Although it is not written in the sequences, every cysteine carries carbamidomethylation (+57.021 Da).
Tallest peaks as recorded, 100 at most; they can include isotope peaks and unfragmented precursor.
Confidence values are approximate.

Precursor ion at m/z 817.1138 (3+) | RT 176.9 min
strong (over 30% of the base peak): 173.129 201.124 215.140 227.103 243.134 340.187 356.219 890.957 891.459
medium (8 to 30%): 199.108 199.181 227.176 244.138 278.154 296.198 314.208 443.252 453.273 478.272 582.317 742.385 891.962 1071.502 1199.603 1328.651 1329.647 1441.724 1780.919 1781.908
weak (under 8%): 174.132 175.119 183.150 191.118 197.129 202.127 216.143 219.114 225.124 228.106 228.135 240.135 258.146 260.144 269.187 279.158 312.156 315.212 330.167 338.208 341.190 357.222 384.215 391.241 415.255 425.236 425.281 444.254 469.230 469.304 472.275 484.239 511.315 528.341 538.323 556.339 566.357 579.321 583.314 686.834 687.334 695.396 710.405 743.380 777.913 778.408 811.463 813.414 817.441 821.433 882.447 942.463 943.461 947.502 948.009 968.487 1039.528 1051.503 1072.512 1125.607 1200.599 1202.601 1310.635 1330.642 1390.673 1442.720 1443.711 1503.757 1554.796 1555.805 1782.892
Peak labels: 173.129 -> a2, 174.132 -> a2 13C, 199.108 -> PE-CO internal, 199.181 -> LL-CO internal, 201.124 -> b2, 202.127 -> b2 13C, 215.140 -> LE-CO internal, 216.143 -> LE-CO internal 13C, 225.124 -> LE-H2O internal, 227.103 -> PE internal, 227.176 -> LL internal, 228.106 -> PE internal 13C, 240.135 -> EK-H2O internal, 243.134 -> LE internal, 244.138 -> LE internal 13C, 258.146 -> EK internal, 260.144 -> y2-H2O, 278.154 -> y2, 279.158 -> y2 13C, 296.198 -> b3-H2O, 314.208 -> b3, 315.212 -> b3 13C, 338.208 -> LLE-H2O internal, 340.187 -> IPE internal, 341.190 -> IPE internal 13C, 356.219 -> LLE internal, 357.222 -> LLE internal 13C, 391.241 -> y3, 415.255 -> a4, 425.236 -> b4-H2O, 443.252 -> b4, 444.254 -> b4 13C, 453.273 -> ELIP internal, 469.304 -> LLEL internal, 478.272 -> y4, 528.341 -> a5, 538.323 -> b5-H2O, 556.339 -> b5, 579.321 -> y5, 582.317 -> PELIE internal, 742.385 -> y6, 777.913 -> y13²⁺, 778.408 -> y13²⁺ 13C, 813.414 -> y7, 882.447 -> y15-NH3²⁺, 890.957 -> y15²⁺, 891.459 -> y15²⁺ 13C, 891.962 -> y15²⁺ 13C2, 942.463 -> y8, 943.461 -> y8 13C, 947.502 -> y16²⁺, 948.009 -> y16²⁺ 13C, 1071.502 -> y9, 1072.512 -> y9 13C, 1199.603 -> y10, 1200.599 -> y10 13C, 1310.635 -> y11-H2O, 1328.651 -> y11, 1329.647 -> y11 13C, 1330.642 -> y11 13C2, 1441.724 -> y12, 1442.720 -> y12 13C, 1443.711 -> y12 13C2, 1554.796 -> y13, 1555.805 -> y13 13C, 1780.919 -> y15, 1781.908 -> y15 13C
Likeliest peptide: SLLELIPELIEKEEAYTSIMK (almost certain)
Modified residues: none
Chemical formula: C111H185N23O36S
Error: +5.0 ppm
Bond coverage: 17 of 20
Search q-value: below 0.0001
Measured neutral mass: 2448.320 Da

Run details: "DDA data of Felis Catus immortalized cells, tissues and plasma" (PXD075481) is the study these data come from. Sample source (organism): Felis catus. Conditions of this sample: material: brain tissue; health: healthy. The peptides result from digestion with trypsin. For these measurements the instrument was Q Exactive HF and fragmentation was done by HCD.